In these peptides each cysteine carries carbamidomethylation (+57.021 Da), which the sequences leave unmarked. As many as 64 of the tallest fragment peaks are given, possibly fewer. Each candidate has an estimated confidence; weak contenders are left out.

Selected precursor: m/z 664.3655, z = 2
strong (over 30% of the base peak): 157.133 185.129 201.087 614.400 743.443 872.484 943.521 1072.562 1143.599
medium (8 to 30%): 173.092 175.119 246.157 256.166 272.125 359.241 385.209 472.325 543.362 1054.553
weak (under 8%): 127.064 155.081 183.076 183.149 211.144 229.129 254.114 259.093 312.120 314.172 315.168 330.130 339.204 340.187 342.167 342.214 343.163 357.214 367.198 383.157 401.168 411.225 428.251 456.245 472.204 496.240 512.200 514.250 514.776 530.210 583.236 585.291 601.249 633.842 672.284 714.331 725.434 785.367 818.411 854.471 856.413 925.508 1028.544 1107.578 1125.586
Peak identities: 175.119 y1; 246.157 y2; 359.241 y3; 472.325 y4; 543.362 y5; 614.400 y6; 743.443 y7; 872.484 y8; 943.521 y9; 1072.562 y10; 1143.599 y11; 185.129 b2; 256.166 b3; 385.209 b4; 456.245 b5; 585.291 b6; 714.331 b7; 785.367 b8; 856.413 b9; 229.129 y2-NH3; 342.214 y3-NH3; 725.434 y7-H2O; 854.471 y8-H2O; 925.508 y9-H2O; 1054.553 y10-H2O; 1125.586 y11-H2O; 367.198 b4-H2O; 157.133 a2; 357.214 a4; 428.251 a5; 173.092 int(AE-CO); 183.076 int(AE-H2O); 201.087 int(AE); 254.114 int(AEA-H2O); 259.093 int(EE); 272.125 int(AEA); 312.120 int(EAE-H2O); 314.172 int(IAE); 330.130 int(EAE); 401.168 int(AEAE)
Sequences that fit:
1) AIAEAEEAALLAR: 99%
Chemical formula: C57H98N16O20 | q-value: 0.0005 | Measured neutral mass: 1326.716 Da

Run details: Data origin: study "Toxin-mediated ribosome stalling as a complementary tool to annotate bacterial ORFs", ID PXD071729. Taxon: Mycobacterium tuberculosis H37Rv. Proteins were proteolysed with trypsin. Spectrometer: Orbitrap Eclipse.